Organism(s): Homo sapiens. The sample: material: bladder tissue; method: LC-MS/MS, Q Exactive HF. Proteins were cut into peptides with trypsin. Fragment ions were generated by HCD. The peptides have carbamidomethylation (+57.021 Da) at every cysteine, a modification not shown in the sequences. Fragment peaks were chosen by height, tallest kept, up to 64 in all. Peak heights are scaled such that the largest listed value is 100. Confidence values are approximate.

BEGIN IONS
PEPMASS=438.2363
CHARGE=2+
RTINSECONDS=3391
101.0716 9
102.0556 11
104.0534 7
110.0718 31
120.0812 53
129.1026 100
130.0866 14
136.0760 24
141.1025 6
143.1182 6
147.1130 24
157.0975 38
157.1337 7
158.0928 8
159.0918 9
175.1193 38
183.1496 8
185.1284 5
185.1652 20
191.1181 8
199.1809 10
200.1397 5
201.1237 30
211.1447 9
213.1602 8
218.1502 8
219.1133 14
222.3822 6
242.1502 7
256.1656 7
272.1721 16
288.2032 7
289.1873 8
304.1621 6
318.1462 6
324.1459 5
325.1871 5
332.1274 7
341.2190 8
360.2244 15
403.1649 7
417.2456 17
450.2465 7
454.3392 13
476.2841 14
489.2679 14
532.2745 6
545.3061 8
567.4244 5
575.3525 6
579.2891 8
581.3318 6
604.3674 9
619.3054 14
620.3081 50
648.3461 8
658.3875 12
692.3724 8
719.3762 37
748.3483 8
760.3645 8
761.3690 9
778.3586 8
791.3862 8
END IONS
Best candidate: [+43.0058]-IVMEAAAK
Probability: 99%
Also possible: none
Mods: carbamylation on the N-terminus | Precursor error: -0.2 ppm | From protein: Aldehyde dehydrogenase family 3 member A2 (ALDH3A2, P51648)
Fragment ions: 102.0556 = imm(E), 104.0534 = imm(M), 129.1026 = a1, 130.0866 = y1-NH3, 147.1130 = y1, 157.0975 = b1, 200.1397 = y2-H2O, 201.1237 = y2-NH3, 218.1502 = y2, 256.1656 = b2, 289.1873 = y3, 332.1274 = int(MEA), 360.2244 = y4, 403.1649 = int(MEAA), 489.2679 = y5, 620.3081 = y6, 719.3762 = y7